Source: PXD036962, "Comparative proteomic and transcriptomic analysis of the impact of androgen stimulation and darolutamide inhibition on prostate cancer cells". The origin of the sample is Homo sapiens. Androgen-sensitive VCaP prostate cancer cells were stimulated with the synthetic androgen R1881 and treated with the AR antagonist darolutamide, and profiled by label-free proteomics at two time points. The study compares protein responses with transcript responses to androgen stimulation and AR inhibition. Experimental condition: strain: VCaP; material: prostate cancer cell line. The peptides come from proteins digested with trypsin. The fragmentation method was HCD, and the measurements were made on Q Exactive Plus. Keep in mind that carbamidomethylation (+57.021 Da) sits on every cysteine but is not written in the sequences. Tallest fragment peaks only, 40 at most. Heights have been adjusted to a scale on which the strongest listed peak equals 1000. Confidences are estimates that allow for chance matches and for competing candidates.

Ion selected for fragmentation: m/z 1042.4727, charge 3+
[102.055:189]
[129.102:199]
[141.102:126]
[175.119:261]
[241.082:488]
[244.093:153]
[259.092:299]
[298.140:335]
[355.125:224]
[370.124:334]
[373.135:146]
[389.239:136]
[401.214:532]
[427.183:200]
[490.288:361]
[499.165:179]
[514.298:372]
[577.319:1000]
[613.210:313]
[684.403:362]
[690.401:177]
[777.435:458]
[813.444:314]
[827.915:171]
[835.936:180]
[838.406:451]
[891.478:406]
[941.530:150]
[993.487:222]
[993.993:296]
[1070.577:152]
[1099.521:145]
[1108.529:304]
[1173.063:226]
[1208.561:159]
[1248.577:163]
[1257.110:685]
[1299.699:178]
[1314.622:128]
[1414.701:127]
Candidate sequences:
#1 [-17.0265]-QEEENPAEETGEEKQDTQEKEGILPER: near certain
Mods: cyclisation to pyroglutamate on the N-terminus
Calculated monoisotopic mass: 3124.3956 Da
Precursor mass error: +0.2 ppm
Matched intensity: 68%
Cleavages seen: 18 of 26
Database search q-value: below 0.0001
From protein: Alpha-endosulfine (ENSA, O43768)
Position in protein: 5-31
Observed mass: 3124.396 Da
Ion assignments:
y1 175.119
y3 401.214
y4 514.298
y6 684.403
y7 813.444
y8 941.530
y9 1070.577
y11 1299.699
y12 1414.701
y14++ 835.936
y17++ 993.487
y19++ 1108.529
y20++ 1173.063
y21++ 1208.561
y22++ 1257.110
b2 241.082
b3 370.124
b4 499.165
b5 613.210
y19-H2O++ 1099.521
y22-NH3++ 1248.577
int. EN 244.093
int. EE 259.092
int. PAE 298.140
int. EEN-H2O 355.125
int. EEN 373.135
int. PAEE 427.183
immonium E 102.055
y17++ iso1 993.993